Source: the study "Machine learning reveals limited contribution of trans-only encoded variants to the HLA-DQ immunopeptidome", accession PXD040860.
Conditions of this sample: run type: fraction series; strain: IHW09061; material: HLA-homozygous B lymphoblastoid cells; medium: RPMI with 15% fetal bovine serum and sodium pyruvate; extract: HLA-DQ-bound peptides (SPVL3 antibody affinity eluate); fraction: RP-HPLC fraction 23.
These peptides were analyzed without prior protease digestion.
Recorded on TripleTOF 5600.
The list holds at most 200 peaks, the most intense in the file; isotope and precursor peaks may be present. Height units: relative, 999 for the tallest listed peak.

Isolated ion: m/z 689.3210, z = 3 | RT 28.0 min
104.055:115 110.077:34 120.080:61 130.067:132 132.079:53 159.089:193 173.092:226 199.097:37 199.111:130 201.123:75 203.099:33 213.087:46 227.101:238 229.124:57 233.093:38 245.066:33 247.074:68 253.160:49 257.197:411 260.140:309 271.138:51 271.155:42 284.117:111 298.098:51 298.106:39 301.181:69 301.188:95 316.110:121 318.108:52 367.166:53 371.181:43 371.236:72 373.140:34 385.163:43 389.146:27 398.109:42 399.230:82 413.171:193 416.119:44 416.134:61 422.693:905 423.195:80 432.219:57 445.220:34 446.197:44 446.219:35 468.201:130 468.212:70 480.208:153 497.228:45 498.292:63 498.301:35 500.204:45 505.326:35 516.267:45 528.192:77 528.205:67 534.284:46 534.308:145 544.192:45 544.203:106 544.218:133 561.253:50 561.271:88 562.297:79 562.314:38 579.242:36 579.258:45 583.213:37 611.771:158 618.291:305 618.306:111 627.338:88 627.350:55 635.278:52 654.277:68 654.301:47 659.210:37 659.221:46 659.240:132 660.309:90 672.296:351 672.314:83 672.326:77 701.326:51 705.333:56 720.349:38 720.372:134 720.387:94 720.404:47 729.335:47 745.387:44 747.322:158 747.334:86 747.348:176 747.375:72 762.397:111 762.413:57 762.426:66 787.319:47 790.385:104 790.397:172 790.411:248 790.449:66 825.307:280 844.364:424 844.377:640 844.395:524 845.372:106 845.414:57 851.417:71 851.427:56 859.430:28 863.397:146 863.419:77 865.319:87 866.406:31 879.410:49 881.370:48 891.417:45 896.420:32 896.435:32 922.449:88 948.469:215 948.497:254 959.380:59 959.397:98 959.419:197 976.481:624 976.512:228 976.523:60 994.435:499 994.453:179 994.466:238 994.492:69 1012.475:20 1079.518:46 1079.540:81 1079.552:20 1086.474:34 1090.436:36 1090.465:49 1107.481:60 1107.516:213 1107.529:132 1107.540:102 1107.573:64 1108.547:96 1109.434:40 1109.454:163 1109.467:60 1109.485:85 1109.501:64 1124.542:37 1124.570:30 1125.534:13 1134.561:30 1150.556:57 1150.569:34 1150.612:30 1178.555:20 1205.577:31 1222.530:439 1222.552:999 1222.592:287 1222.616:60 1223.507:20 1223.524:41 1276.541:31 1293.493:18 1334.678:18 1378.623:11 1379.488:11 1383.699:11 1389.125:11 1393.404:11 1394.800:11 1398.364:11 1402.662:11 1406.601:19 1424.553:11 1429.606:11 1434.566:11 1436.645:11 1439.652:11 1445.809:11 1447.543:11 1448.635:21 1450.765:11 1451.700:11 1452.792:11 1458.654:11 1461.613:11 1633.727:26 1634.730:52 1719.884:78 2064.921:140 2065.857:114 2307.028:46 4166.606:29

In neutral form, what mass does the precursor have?
2064.941 Da [(m/z − 1.00728) × 3].

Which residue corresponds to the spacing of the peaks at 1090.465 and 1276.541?
Here the gap is 186.076, a match for tryptophan (W) with its residue mass of 186.079.

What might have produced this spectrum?
IDIREYWMDPEGEMKPG
Reliability: 99%

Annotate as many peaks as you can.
{"104.055": "imm(M)", "159.089": "imm(W)", "173.092": "y2", "201.123": "a2", "301.188": "y3", "422.693": "y8²⁺", "423.195": "y8²⁺ M+1", "432.219": "y4", "480.208": "y9²⁺", "498.301": "b4", "544.203": "int(PEGEM)", "561.271": "y5", "562.297": "int(IREY)", "611.771": "b9²⁺", "618.291": "y6", "627.350": "b5", "660.309": "b10²⁺", "729.335": "y7-H2O", "747.334": "y7", "762.413": "a6", "790.411": "b6", "844.395": "y8", "948.497": "a7", "959.419": "y9", "976.481": "b7", "1079.540": "a8", "1090.465": "y10", "1107.529": "b8", "1222.552": "b9", "1276.541": "y11", "1448.635": "b11", "1634.730": "b13"}

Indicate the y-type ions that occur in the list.
y2, y3, y4, y5, y6, y7, y8, y9, y10 and y11.

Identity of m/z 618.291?
m/z 618.291: y6, the last 6 residues (GEMKPG), charge 1+.

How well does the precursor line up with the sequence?
The theoretical value, m/z 689.3168, yields a relative error of +6.1 ppm.